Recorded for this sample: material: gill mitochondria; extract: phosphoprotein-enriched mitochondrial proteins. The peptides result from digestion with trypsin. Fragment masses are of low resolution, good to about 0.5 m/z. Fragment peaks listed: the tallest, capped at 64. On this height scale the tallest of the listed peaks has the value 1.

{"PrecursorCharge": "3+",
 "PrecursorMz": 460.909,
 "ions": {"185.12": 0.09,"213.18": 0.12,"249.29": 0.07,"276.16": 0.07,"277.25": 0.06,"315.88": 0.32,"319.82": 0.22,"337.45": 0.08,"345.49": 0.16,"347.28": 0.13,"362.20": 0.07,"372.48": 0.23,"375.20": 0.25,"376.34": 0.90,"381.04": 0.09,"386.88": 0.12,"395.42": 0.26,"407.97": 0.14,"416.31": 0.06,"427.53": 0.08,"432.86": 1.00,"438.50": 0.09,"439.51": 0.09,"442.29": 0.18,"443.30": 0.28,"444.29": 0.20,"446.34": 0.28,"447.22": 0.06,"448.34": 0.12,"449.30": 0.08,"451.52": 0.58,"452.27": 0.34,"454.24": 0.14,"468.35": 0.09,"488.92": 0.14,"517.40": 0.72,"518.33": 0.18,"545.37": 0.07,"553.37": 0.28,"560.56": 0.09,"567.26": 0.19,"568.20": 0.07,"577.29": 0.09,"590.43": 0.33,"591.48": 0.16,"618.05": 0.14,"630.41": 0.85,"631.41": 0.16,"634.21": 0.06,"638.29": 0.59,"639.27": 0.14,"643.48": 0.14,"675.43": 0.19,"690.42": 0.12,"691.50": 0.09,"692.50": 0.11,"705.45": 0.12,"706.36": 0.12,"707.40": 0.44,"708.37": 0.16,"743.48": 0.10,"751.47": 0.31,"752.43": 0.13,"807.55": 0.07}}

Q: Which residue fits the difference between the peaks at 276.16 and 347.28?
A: The residue matching the gap of 71.12 is alanine (A), residue mass 71.04.

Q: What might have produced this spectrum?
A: HGDAGEAIIAVAEK
Assignment confidence: very strong

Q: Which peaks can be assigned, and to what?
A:
- b9++, 432.86
- b8++, 376.34
- y6, 630.41
- y5, 517.40
- b7, 638.29
- y6++, 315.88
- b8, 751.47
- y4, 446.34
- b12++, 553.37
- y7++, 372.48
- b7++, 319.82
- b6, 567.26
- y5 13C, 518.33
- y6 13C, 631.41
- y8++, 407.97
- b13++, 618.05
- b7 13C, 639.27
- y3, 347.28
- b8 13C, 752.43
- y7, 743.48
- b10++, 468.35
- b6 13C, 568.20
- y2, 276.16
- y4 13C, 447.22

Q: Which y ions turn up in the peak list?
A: y2, y3, y4, y5, y6, y7 and y8.

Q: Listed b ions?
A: b6, b7, b8, b9, b10, b12 and b13.

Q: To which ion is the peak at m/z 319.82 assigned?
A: What appears at m/z 319.82 is b7++, namely the first 7 residues (HGDAGEA), charge 2+.